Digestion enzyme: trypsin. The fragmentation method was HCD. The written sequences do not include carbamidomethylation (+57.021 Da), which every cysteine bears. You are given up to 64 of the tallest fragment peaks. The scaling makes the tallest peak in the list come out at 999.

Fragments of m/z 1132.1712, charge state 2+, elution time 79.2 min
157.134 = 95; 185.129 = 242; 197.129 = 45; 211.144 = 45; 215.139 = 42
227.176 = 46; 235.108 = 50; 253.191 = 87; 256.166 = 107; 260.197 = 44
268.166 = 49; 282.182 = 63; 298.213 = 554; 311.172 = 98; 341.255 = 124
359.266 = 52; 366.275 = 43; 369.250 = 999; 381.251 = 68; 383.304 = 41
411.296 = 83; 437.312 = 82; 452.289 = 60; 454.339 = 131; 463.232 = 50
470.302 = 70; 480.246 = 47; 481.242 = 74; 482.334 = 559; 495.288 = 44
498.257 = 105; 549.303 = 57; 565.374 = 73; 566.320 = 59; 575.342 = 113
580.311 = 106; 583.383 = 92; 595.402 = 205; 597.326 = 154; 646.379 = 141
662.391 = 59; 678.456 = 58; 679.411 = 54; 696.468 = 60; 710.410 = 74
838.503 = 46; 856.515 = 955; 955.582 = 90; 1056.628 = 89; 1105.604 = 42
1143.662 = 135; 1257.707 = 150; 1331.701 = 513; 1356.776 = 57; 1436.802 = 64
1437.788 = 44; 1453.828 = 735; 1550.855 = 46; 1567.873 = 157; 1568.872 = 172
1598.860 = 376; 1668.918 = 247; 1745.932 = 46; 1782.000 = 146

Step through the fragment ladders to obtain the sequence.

The precursor at m/z 1132.1712 with charge 2+ has a neutral mass of 2262.328 Da.

Beginning at water plus a proton (19.018), read the y ions from the C-terminus:
y2 260.197: +241.179 = possibly K + L/I
y3 359.266: +99.069 = V
y5 575.342: +216.076 = possibly D + T, or E + S
y6 646.379: +71.037 = A
y8 856.515: +210.136 = possibly L/I + P
y9 955.582: +99.067 = V
y10 1056.628: +101.046 = T
y11 1143.662: +87.034 = S
y12 1257.707: +114.045 = N
y13 1356.776: +99.069 = V
y14 1453.828: +97.052 = P
y15 1567.873: +114.045 = N
y16 1668.918: +101.045 = T
y17 1782.000: +113.082 = L/I
The gap from the last y ion to the whole peptide (MH+) is 481.34, which corresponds to unidentified residues

b ladder, read from the N-terminal end, beginning with a proton (1.007):
b2 185.129: +184.122 = possibly A + L/I
b3 298.213: +113.084 = L/I
b4 369.250: +71.037 = A
b5 482.334: +113.084 = L/I
b7 696.468: +214.134 = possibly L/I + T

Sequence with mass gaps: [184.122 Da]LALLTNPVNSTV[210.136 Da]A[216.076 Da]V[241.179 Da]. Each L may be isoleucine.

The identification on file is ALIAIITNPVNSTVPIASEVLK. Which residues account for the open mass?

AL weighs 184.121, for the gap of 184.122.
PI weighs 210.137, for the gap of 210.136.
SE weighs 216.075, for the gap of 216.076.
LK weighs 241.179, for the gap of 241.179.
Calculated mass 2262.320 Da; observed 2262.328 Da.

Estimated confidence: 99%
Peak annotations:
157.134 → a(2)
185.129 → b(2)
197.129 → int(PV)
211.144 → int(PI)
215.139 → int(IT)
227.176 → int(LI)
260.197 → y(2)
282.182 → int(PIA)
298.213 → b(3)
311.172 → int(NPV)
341.255 → y(3)-H2O
359.266 → y(3)
369.250 → b(4)
381.251 → int(VPIA)
411.296 → int(LIAI)
454.339 → a(5)
470.302 → y(4)-H2O
482.334 → b(5)
498.257 → int(PIASE)
575.342 → y(5)
597.326 → int(PIASEV)
646.379 → y(6)
678.456 → b(7)-H2O
696.468 → b(7)
838.503 → y(8)-H2O
856.515 → y(8)
955.582 → y(9)
1056.628 → y(10)
1143.662 → y(11)
1257.707 → y(12)
1356.776 → y(13)
1436.802 → y(14)-NH3
1453.828 → y(14)
1550.855 → y(15)-NH3
1567.873 → y(15)
1568.872 → y(15) M+1
1668.918 → y(16)
1782.000 → y(17)
Looks chimeric with: AYVGEFPGIPEEAFYPPIIR (2+, m/z 1133.08): b(2) 235.108, y(9) 1105.604, y(11) 1331.701, y(14) 1598.860, y(15) 1745.932